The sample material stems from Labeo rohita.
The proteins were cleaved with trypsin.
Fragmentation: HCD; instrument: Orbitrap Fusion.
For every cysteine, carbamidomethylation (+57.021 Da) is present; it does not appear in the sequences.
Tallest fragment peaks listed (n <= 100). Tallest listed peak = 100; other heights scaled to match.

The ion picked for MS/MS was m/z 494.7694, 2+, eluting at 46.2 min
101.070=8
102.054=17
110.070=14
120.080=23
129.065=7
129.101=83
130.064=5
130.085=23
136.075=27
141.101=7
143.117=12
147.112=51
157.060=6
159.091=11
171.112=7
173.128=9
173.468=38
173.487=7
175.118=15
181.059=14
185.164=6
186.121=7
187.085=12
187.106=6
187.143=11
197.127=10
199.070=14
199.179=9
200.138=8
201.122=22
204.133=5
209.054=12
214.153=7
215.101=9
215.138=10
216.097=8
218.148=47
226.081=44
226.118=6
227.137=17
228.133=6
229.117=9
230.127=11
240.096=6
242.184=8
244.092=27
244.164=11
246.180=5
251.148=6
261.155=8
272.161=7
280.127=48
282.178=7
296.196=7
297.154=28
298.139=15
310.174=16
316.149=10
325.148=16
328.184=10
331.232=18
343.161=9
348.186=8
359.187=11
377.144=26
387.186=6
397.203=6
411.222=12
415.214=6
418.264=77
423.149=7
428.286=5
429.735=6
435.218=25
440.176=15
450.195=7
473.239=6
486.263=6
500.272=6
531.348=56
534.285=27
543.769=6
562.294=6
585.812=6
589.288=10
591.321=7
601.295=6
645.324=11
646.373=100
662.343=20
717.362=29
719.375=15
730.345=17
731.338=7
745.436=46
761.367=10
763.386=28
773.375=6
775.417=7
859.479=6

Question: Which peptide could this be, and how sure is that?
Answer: ENVDISLAK
ID confidence: 99%

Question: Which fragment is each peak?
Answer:
m/z 147.112: y1
m/z 218.148: y2
m/z 331.232: y3
m/z 418.264: y4
m/z 531.348: y5
m/z 646.373: y6
m/z 745.436: y7
m/z 859.479: y8
m/z 244.092: b2
m/z 343.161: b3
m/z 129.101: y1-H2O
m/z 130.085: y1-NH3
m/z 200.138: y2-H2O
m/z 201.122: y2-NH3
m/z 226.081: b2-H2O
m/z 325.148: b3-H2O
m/z 440.176: b4-H2O
m/z 102.054: a1
m/z 216.097: a2
m/z 272.161: internal SLA
m/z 298.139: internal DIS-H2O
m/z 316.149: internal DIS
m/z 328.184: internal VDI
m/z 415.214: internal VDIS

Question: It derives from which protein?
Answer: Annexin (H4Q32_009014, A0ABQ8M426), residues 393 to 401 (shared; other genes: 1).

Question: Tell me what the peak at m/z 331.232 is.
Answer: The ion y3 accounts for m/z 331.232: the last 3 residues (LAK), charge 1+.

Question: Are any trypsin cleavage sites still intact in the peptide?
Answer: No.

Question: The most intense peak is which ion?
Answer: The peak at m/z 646.373 is assigned to y6, which represents the last 6 residues (DISLAK), charge 1+.